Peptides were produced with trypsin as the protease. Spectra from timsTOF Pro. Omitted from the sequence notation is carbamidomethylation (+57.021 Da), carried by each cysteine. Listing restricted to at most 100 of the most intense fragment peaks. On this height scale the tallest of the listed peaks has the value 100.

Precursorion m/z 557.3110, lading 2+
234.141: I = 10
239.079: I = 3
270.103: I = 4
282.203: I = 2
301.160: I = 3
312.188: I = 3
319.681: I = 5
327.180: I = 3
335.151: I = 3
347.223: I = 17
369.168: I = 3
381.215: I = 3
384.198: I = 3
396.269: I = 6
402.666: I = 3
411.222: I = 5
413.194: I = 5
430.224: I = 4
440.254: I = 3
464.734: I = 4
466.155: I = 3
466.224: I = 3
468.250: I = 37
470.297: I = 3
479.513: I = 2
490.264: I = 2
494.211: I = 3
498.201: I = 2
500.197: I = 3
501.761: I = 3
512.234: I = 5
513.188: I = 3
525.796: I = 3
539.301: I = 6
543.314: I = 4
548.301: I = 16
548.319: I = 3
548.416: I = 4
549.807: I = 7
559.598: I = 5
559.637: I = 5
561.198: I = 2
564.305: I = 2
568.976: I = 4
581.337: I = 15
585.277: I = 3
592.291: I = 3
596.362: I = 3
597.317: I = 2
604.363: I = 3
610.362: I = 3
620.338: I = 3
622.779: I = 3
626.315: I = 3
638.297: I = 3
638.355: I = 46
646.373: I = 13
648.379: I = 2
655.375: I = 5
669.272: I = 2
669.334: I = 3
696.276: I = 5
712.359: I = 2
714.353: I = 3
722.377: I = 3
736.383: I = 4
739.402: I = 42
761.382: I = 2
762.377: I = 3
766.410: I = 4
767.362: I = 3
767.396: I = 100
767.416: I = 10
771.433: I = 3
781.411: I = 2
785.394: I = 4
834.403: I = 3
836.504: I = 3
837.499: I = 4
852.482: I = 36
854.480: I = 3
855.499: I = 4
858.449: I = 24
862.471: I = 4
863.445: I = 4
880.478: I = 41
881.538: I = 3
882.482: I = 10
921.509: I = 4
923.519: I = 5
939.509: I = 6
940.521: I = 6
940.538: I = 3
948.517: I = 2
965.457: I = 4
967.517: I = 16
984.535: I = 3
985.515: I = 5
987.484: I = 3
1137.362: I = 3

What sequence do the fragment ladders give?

Precursor neutral mass is 1112.607 Da (m/z 557.3110, charge state 2+).

Starting from water plus a proton (19.018), the y series reads from the C-terminus:
y2 234.141: +215.123 = a gap consistent with K + S
y3 347.223: +113.082 = L/I
y 646.373: +299.150 = a gap consistent with L/I + W
y 761.382: +115.009 = D
y 858.449: +97.067 = P
Final y -> MH+: 255.17 = a gap consistent with R + V

b ladder, read from the N-terminal end, beginning with a proton (1.007):
b 468.250: +467.243 = an unresolved gap
b 581.337: +113.087 = L/I
b 638.355: +57.018 = G
b 767.396: +129.041 = E
b 880.478: +113.082 = L/I
b 967.517: +87.039 = S
From the last b ion to the whole peptide (MH+, less water): 128.09 = K

Together the steps give {255.17}PDLGELSK, with each open stretch written as its mass. L is written for L/I.

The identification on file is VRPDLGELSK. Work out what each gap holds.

255.17 Da is VR, whose residues add up to 255.170.
Peptide mass: 1112.619 Da (calculated).

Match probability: 99%
Peak annotations: 767.396 = b7, 638.355 = b6, 739.402 = a7, 880.478 = b8, 468.250 = b4, 852.482 = a8, 858.449 = y8, 347.223 = y3, 967.517 = b9, 581.337 = b5, 646.373 = y6, 234.141 = y2, 939.509 = a9, 319.681 = b6++, 863.445 = b8-NH3, 862.471 = b8-H2O, 548.319 = precursor-H2O++, 610.362 = a6, 384.198 = b7++, 440.254 = a4, 620.338 = b6-H2O, 761.382 = y7, 564.305 = b5-NH3